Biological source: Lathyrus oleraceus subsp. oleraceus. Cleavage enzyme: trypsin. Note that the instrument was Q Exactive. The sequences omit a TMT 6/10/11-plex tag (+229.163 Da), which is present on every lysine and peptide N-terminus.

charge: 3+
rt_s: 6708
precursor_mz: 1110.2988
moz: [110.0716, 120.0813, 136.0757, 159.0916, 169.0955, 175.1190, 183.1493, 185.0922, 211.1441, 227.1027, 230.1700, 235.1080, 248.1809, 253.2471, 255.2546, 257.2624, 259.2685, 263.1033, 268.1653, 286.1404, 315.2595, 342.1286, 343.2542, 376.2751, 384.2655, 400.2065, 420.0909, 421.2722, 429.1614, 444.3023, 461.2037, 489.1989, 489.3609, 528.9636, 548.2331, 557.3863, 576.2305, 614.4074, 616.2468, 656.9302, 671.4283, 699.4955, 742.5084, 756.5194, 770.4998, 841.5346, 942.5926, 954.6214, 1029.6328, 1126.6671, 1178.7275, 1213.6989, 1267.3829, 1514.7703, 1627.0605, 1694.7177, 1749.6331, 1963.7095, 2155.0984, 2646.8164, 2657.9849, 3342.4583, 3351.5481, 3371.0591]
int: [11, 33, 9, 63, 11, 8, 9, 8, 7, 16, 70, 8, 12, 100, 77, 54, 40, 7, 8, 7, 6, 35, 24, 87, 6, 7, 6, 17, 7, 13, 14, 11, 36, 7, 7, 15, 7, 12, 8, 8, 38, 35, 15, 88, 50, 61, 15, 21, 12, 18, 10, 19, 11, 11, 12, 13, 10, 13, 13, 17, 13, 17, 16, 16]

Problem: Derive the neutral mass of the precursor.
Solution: 3327.875 Da, obtained as 3 × (m/z − 1.00728).

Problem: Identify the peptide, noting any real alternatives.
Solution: LTLGGVALGDSWISPEDFVLSWGPLLK
Chance of being right: 99%
Close rivals: -

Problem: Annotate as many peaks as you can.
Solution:
120.0813 → Imm-F
159.0916 → Imm-W
183.1493 → internal PL-CO
185.0922 → internal SP
211.1441 → internal PL
227.1027 → internal PE
230.1700 → cleaved tag
235.1080 → internal DF-CO
263.1033 → internal DF
268.1653 → internal GPL
286.1404 → internal LGD
315.2595 → a1
342.1286 → internal PED
343.2542 → b1
376.2751 → y1
429.1614 → internal SPED
444.3023 → b2
489.1989 → internal PEDF
489.3609 → y2
557.3863 → b3
614.4074 → b4
671.4283 → b5
699.4955 → y4
756.5194 → y5
770.4998 → b6
841.5346 → b7
942.5926 → y6
954.6214 → b8
1029.6328 → y7
1126.6671 → b10
1213.6989 → b11

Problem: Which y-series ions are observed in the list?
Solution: y1, y2, y4, y5, y6 and y7.

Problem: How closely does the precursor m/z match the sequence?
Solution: The error is +6.6 ppm, given a calculated m/z of 1110.2914.